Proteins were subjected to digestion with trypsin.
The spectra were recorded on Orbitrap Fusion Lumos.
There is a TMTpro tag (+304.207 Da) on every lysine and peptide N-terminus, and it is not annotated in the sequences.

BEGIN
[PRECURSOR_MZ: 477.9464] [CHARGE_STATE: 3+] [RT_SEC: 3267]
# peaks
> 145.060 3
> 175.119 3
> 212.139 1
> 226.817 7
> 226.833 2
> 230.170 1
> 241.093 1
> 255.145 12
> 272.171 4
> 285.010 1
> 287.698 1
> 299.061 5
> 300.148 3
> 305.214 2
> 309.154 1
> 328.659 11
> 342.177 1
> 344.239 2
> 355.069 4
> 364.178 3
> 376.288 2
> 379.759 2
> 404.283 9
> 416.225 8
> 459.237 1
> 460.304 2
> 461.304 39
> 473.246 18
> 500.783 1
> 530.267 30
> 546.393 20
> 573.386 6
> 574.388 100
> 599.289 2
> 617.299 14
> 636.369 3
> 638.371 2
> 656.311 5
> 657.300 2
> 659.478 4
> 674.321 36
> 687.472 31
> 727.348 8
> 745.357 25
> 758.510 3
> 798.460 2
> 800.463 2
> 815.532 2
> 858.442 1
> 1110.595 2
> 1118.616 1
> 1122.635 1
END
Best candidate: VGLIAGSGGGSPR
Probability: 0.99
Mods: only the fixed ones | Molecular formula: C55[13C]7H107N17[15N]2O19 | Calculated mass: 1430.8166 Da | Cleavages seen: 11 of 12 | Residues whose order the peaks leave open: G10-S11
Fragment annotation: 574.39 -> b3, 461.30 -> b2, 674.32 -> y8, 687.47 -> b4, 530.27 -> y6, 745.36 -> y9, 546.39 -> a3, 473.25 -> y5, 617.30 -> y7, 255.15 -> y2-NH3, 328.66 -> y8-H2O++, 404.28 -> b1, 727.35 -> y9-H2O, 416.23 -> y4, 656.31 -> y8-H2O, 272.17 -> y2, 659.48 -> a4, 175.12 -> y1, 300.15 -> y7-H2O++, 145.06 -> internal GS, 364.18 -> y9-H2O++, 758.51 -> b5, 657.30 -> y8-NH3, 376.29 -> a1, 599.29 -> y7-H2O, 815.53 -> b6, 305.21 -> whole tag, 309.15 -> y7++, 342.18 -> y3-NH3, 858.44 -> y10